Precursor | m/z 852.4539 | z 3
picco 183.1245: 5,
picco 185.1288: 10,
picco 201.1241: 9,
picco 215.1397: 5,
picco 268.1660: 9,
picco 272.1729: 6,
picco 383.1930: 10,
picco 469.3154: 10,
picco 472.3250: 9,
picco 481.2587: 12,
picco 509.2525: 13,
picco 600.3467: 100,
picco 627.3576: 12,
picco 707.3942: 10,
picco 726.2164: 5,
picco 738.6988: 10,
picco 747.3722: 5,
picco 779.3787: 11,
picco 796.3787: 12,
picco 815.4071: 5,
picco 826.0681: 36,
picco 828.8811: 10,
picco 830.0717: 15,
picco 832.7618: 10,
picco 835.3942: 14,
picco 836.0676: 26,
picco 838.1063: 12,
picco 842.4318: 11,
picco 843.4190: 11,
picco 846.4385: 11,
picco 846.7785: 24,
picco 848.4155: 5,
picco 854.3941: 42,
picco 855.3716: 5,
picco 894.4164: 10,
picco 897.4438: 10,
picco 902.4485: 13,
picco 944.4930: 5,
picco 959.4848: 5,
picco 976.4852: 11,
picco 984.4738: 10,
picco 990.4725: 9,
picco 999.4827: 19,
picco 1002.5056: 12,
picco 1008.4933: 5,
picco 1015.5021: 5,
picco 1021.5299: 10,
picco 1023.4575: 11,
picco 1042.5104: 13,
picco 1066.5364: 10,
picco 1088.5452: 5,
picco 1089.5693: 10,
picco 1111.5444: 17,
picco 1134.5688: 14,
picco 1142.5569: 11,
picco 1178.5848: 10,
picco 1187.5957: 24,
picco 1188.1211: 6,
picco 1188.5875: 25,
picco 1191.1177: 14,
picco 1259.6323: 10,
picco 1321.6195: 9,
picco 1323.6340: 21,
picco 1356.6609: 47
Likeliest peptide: [+26.0157]-RQIQSLTC[+57.0215]EVDGLRGTNEALLR
Certainty: 25%
Identified fragments: [(472.3250, "y4"), (600.3467, "y11²⁺"), (707.3942, "y13²⁺"), (902.4485, "y16²⁺"), (1002.5056, "y18²⁺"), (1066.5364, "y19²⁺"), (183.1245, "b1"), (1142.5569, "b9"), (1356.6609, "b11"), (1042.5104, "b18²⁺"), (1134.5688, "b20²⁺"), (1191.1177, "b21²⁺"), (843.4190, "y15-NH3²⁺"), (1178.5848, "y21-NH3²⁺"), (846.4385, "precursor-H2O³⁺"), (846.7785, "precursor-NH3³⁺")]

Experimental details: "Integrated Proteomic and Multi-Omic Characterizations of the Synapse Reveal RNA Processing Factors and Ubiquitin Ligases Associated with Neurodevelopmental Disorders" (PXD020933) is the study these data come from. The study covers Homo sapiens and Mus musculus. Experimental condition: strain: hiPSC-derived induced neurons; material: induced neurons; time: 3 weeks; extract: postsynaptic density fraction. The proteins had been digested by trypsin. Spectra from Q Exactive, fragmentation method HCD.